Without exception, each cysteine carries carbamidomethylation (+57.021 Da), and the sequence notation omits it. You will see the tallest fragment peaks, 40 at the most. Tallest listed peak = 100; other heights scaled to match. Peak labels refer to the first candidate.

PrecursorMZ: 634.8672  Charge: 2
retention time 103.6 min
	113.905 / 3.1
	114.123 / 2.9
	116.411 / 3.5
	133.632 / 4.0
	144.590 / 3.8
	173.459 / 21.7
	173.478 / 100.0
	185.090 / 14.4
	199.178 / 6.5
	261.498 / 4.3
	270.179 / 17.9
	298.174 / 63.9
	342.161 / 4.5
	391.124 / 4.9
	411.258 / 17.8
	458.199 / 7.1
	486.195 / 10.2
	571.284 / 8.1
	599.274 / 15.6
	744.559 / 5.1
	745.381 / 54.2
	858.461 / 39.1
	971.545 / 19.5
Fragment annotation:
| m/z | ion |
|---|---|
| 745.381 | y6 |
| 858.461 | y7 +L |
| 971.545 | y8 +I |
| 185.090 | b2 +(ac)-AA |
| 298.174 | b3 +L |
| 411.258 | b4 +I |
| 270.179 | a3 |
| 486.195 | internal PSDW |
| 599.274 | internal PSDWI |
Best match: (ac)-AALILPSDWIK
ID confidence: 0.90
PTMs: acetylation on the N-terminus
Chemical formula: C61H97N13O16
Calculated mass: 1267.7176 Da
Precursor mass error: +1.8 ppm
Intensity explained: 58%

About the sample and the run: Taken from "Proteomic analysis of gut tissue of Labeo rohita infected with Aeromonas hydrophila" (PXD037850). The specimen is from Labeo rohita. The sample: material: intestine tissue; treatment: vehicle (PBS injection); time: 48 hours post infection. For digestion, trypsin was used. Acquisition: HCD on Orbitrap Fusion.